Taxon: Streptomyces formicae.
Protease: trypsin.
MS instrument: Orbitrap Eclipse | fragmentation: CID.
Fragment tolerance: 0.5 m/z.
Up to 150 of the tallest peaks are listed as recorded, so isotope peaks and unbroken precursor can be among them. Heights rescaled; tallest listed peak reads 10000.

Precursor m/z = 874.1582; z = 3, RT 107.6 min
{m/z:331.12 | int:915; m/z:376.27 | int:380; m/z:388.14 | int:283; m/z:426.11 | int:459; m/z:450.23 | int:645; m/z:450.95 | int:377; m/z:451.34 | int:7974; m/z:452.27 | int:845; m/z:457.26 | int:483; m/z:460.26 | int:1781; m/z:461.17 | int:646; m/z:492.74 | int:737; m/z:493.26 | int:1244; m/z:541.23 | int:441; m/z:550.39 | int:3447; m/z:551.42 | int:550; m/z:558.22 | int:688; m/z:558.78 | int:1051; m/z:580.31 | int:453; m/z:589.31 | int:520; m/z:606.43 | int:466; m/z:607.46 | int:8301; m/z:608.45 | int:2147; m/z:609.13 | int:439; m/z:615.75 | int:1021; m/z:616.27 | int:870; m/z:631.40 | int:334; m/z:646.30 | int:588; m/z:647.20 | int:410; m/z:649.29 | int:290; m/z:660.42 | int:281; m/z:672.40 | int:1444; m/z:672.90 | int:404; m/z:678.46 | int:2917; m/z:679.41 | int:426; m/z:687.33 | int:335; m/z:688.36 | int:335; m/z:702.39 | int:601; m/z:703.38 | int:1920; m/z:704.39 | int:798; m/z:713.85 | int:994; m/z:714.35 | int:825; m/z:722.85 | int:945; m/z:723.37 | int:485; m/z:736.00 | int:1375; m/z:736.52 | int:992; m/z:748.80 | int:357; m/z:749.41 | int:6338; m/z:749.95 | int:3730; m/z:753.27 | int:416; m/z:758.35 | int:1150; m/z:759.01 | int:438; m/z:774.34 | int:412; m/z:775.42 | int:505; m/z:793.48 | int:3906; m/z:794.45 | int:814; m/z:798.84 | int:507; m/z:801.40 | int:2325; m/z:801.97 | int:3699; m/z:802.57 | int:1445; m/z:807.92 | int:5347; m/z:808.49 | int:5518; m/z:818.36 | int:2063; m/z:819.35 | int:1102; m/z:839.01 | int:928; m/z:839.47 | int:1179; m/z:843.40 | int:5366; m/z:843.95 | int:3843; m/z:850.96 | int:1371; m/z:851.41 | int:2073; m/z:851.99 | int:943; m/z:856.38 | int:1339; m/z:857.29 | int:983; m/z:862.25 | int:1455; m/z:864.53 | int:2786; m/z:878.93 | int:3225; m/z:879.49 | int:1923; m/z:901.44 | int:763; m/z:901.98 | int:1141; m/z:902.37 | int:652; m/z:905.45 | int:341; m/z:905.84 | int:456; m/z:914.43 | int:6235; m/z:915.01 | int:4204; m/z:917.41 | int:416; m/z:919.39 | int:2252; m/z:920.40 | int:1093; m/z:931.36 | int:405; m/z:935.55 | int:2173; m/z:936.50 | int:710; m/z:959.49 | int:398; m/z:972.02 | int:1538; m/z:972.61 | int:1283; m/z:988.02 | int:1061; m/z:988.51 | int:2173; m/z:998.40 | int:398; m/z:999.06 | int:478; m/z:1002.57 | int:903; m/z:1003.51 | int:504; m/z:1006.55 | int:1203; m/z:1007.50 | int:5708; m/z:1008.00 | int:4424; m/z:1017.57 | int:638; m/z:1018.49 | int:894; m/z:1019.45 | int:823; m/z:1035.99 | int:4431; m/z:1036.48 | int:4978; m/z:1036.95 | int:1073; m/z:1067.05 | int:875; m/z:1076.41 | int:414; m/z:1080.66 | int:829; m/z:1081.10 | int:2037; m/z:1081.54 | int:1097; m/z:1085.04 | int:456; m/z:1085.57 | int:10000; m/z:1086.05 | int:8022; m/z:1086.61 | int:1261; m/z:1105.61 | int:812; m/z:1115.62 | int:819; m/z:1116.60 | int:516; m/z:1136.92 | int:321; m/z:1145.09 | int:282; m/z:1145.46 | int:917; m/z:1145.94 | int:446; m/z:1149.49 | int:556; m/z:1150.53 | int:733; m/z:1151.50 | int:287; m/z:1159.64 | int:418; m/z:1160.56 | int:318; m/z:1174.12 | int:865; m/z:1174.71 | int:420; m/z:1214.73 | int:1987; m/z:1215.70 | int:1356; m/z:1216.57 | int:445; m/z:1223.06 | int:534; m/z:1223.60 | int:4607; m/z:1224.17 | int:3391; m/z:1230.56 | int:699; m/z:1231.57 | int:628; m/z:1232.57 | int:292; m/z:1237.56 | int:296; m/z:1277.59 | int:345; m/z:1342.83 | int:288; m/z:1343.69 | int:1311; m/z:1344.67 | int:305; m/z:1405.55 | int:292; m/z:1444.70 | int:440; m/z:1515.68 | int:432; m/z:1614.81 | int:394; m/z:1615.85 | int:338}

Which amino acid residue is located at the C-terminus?
It is lysine (K).

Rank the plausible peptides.
(+304.21)-GWTPDGVAAALTAVAAADAGVK(+304.21)
Match confidence: very strong
Other possibilities: none found

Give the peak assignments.
y1 at 451.34; y1 iso1 at 452.27; y2 at 550.39; y2 iso1 at 551.42; y3 at 607.46; y3 iso1 at 608.45; b3-H2O at 631.40; b3 at 649.29; y4-H2O at 660.42; b11 2+ at 672.40; y4 at 678.46; y4 iso1 at 679.41; b13-H2O 2+ at 749.41; y5 at 793.48; y5 iso1 at 794.45; b14 2+ at 807.92; b15 2+ at 843.95; y6 at 864.53; b16 2+ at 878.93; b17 2+ at 914.43; y7 at 935.55; y7 iso1 at 936.50; b18 2+ at 972.02; y8 at 1006.55; b19 2+ at 1007.50; b7 at 1017.57; b20 2+ at 1036.48; b21 2+ at 1085.57; y9 at 1105.61; b10 at 1230.56; b10 iso1 at 1231.57; b11 at 1343.69; b11 iso1 at 1344.67; b12 at 1444.70; b14 at 1614.81; b14 iso1 at 1615.85

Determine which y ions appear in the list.
y1, y2, y3, y4, y5, y6, y7, y8 and y9.

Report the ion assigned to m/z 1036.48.
m/z 1036.48 = b20 2+; the first 20 residues (GWTPDGVAAALTAVAAADAG), charge 2+.

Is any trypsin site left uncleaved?
Missed cleavages: none.